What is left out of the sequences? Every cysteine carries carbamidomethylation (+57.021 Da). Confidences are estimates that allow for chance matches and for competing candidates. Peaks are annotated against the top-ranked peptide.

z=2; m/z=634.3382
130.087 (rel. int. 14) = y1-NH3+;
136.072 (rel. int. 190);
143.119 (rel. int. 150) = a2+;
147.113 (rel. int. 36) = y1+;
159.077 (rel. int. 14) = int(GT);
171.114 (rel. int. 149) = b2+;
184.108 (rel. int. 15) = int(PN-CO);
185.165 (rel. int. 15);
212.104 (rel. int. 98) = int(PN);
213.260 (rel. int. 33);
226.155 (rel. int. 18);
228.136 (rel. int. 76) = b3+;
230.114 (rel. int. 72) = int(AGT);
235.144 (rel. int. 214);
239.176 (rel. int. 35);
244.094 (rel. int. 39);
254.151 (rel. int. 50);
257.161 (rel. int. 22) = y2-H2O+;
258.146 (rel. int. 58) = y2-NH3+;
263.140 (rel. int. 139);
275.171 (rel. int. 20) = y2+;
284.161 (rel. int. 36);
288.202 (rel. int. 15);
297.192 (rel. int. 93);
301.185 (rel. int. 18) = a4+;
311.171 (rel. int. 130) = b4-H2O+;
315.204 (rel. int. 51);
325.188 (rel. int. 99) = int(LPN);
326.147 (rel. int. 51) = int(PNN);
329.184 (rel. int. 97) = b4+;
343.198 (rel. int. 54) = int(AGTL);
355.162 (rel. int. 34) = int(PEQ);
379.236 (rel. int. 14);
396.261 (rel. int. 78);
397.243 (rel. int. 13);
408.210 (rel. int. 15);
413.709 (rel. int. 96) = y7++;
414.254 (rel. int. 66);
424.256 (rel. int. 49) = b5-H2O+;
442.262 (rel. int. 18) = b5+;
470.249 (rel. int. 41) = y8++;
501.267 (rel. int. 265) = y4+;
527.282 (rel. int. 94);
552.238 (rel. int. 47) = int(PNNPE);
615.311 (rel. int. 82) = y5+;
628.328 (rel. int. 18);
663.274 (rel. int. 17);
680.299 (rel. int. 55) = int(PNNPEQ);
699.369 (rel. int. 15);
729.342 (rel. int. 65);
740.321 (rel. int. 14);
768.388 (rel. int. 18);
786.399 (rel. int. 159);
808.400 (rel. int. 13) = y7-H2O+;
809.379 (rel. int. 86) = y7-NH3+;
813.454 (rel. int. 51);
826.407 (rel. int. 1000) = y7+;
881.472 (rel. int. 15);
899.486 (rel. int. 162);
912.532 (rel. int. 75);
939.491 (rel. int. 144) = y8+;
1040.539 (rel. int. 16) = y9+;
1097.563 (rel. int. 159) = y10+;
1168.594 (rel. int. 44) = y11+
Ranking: {"VAGTLPNNPEQK": "very high, 99%"}
Modifications: none | Formula: C54H90N16O19 | Intensity explained: 65% | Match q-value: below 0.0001 | Neutral mass: 1266.662 Da | Residues the ladder does not order: P6-N7, P9-E10

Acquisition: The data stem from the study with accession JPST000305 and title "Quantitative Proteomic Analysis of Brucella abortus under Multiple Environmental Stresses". Sample from Brucella abortus. The sample: strain: 104-M; material: cells. Digest: trypsin. Instrument of acquisition: Q Exactive.